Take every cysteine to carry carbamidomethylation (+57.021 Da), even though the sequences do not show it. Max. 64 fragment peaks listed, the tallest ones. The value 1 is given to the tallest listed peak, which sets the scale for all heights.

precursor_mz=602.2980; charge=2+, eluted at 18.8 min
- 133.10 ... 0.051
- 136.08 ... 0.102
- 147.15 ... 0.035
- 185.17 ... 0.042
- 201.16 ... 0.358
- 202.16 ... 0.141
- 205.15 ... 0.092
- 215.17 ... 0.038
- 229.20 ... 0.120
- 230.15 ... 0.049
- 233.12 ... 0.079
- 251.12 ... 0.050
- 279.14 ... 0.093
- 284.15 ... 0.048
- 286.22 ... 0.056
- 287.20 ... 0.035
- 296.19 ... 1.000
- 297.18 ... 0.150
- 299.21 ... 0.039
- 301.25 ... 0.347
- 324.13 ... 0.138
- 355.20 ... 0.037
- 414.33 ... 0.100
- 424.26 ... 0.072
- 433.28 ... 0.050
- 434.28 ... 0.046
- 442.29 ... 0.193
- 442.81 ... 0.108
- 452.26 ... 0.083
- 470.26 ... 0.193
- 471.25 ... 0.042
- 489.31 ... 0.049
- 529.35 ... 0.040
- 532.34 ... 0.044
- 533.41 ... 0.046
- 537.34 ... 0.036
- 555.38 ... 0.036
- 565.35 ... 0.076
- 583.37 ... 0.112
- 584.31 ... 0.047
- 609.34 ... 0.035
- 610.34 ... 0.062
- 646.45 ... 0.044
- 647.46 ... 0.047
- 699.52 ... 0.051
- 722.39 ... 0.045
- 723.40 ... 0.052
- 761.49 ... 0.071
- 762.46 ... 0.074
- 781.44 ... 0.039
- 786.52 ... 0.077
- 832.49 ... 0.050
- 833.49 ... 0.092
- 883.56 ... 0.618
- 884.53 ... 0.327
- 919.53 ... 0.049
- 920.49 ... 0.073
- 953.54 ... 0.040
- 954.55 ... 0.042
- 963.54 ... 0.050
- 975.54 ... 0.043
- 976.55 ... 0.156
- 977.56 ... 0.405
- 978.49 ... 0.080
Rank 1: DLGSADLVEER
Confidence: 0.90
Modifications: none
Monoisotopic mass: 1202.5779 Da
Explained intensity: 9%
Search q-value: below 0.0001
Organism: Nitrosopumilus maritimus
Neutral mass: 1202.581 Da
Residues whose order the peaks leave open: D1-L2, G3-L7, E9-R11
Peaks accounted for:
- a2, 201.16
- b2, 229.20
- b4-H2O, 355.20
- y3, 433.28
- y4, 532.34
- y9, 975.54

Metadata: Sample from Nitrosopumilus maritimus SCM1. Recorded for this sample: strain: SCM1; material: whole cells; medium: trace metal clean medium with 1 mM ammonia. Digestion protease: trypsin. Instrument = Orbitrap Fusion. The fragment scans are low resolution (about ±0.5 m/z).